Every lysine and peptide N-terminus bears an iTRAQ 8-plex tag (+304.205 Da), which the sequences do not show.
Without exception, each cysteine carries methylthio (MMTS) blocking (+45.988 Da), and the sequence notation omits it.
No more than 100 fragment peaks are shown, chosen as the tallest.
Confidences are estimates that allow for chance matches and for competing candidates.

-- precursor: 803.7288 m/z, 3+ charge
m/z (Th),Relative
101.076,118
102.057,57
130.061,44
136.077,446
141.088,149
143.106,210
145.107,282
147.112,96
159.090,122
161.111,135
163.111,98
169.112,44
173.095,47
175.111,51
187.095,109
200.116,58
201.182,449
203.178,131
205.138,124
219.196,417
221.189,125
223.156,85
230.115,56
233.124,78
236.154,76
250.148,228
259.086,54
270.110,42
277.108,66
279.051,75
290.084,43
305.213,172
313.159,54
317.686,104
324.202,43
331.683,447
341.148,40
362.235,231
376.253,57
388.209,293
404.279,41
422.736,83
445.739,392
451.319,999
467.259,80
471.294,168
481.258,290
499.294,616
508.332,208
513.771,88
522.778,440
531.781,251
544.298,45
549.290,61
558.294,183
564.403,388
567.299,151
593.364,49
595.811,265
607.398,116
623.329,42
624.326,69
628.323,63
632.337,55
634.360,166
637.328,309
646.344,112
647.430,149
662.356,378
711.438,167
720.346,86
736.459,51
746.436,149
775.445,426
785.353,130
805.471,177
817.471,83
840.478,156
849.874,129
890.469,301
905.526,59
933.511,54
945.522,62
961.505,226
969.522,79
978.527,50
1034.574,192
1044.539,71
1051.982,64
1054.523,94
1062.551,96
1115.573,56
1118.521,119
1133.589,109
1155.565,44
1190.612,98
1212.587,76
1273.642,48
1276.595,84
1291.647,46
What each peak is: 451.319 -> y1 +K | 564.403 -> y2 +I | 711.438 -> y3 +M[Oxidation] | 840.478 -> y4 +E | 969.522 -> y5 +E | 1118.521 -> y6 +C | 1276.595 -> y8 +GT | 362.235 -> b1 +G | 499.294 -> b2 +H | 250.148 -> b2(2+) | 662.356 -> b3 +Y | 331.683 -> b3(2+) | 775.445 -> b4 +L | 890.469 -> b5 +N[Deamidated] | 445.739 -> b5(2+) | 961.505 -> b6 +A | 481.258 -> b6(2+) | 1062.551 -> b7 +T | 531.781 -> b7(2+) | 1133.589 -> b8 +A | 567.299 -> b8(2+) | 1190.612 -> b9 +G | 595.811 -> b9(2+) | 785.353 -> b12(2+) +TCE | 849.874 -> b13(2+) +E | 905.526 -> y5-64 | 1054.523 -> y6-64 | 1155.565 -> y7-64 | 1212.587 -> y8-64 | 1044.539 -> b7-18 | 522.778 -> b7-18(2+) | 1115.573 -> b8-18 | 558.294 -> b8-18(2+) | 1273.642 -> b10-18 | 637.328 -> b10-18(2+) | 471.294 -> a2 | 634.360 -> a3 | 933.511 -> a6 | 230.115 -> internal TAG | 136.077 -> imm Y | 305.213 -> intact tag
Potential peptides:
1) GHYLN[Deamidated]ATAGTCEEM[Oxidation]IK, 0.99
Modified residues: deamidation on N5 and oxidation on M14
Formula: C88[13C]14H165N25[15N]2O33S3
Precursor error: +0.4 ppm
Explained intensity: 60%
Bonds covered: 15 of 15
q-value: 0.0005
Order not fixed by the main ion series: none

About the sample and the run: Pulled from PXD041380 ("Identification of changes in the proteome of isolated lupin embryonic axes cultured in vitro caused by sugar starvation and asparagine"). The study covers Lupinus albus and Lupinus mutabilis. Sample conditions: material: embryonic axes; time: 96 h in vitro culture; medium: Heller medium. Cleavage enzyme: trypsin. For these measurements the instrument was Q Exactive.